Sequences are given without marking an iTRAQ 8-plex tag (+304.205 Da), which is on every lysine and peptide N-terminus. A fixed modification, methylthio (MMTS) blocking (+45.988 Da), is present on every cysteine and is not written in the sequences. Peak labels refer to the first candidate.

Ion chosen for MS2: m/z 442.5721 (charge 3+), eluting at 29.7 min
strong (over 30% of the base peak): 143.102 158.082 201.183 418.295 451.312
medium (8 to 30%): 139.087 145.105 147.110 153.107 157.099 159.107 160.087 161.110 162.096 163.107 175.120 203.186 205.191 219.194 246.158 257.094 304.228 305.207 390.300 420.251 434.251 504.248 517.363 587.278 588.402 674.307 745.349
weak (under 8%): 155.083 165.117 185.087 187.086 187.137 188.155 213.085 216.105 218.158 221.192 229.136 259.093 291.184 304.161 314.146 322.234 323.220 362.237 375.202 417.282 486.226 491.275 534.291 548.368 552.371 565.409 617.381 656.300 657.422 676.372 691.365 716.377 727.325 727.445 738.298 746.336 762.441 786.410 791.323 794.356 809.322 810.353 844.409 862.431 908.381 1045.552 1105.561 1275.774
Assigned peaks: y1 +R (175.12), y2 +A (246.16), y3 +E (375.20), y4 +E (504.25), y6 +SM[Oxidation] (738.30), b1 +L (418.30), b2 +V (517.36), b3 +A (588.40), y4-18 (486.23), y5-64 (587.28), y7-64 (745.35), y7-18 (791.32), b4-18 (657.42), a1 (390.30)
Peptide candidates: {"LVASM[Oxidation]EEAR": "high, 99%"}
Mods: oxidation on M5
Calculated mass: 1324.6964 Da
Precursor error: -1.4 ppm
Intensity explained: 29%
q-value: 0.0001
Taxon: Homo sapiens
Residues the ladder does not order: S4-M5

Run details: Source organism: Homo sapiens. Digestion protease: trypsin. These spectra were measured on TripleTOF 5600.